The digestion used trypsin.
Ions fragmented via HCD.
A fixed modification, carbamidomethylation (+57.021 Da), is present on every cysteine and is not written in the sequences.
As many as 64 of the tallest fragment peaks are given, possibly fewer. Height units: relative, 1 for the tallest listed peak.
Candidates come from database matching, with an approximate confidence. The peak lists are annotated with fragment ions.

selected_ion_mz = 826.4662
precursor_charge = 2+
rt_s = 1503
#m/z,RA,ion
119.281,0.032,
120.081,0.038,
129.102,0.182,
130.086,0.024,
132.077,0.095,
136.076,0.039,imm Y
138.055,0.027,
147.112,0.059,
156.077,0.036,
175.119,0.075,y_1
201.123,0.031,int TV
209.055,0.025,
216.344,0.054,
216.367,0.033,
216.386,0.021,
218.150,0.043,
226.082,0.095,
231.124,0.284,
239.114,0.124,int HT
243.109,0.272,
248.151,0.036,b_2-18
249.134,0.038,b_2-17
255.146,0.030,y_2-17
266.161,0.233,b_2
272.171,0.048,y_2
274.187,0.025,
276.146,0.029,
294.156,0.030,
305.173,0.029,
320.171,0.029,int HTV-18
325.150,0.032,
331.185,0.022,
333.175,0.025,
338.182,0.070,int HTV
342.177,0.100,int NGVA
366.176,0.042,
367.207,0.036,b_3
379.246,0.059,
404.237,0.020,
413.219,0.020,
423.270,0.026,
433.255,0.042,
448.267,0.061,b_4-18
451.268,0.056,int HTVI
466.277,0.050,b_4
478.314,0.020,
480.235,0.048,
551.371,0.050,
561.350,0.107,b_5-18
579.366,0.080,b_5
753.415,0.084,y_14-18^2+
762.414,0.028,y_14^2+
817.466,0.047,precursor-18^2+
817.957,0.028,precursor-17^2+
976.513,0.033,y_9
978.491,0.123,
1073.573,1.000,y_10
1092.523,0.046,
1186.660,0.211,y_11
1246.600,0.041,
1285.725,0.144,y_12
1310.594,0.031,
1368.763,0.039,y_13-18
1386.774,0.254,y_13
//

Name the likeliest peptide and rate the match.
KHTVIPTYNGVAVPR, probability 0.99

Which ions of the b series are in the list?
b2, b3, b4 and b5.

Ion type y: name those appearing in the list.
y1, y2, y9, y10, y11, y12, y13 and y14.

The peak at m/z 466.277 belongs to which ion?
Peak at m/z 466.277, assigned b_4: the first 4 residues (KHTV), charge 1+.

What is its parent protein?
Filamin (EmuJ_000716400, A0A068YBP2), residues 857 to 871.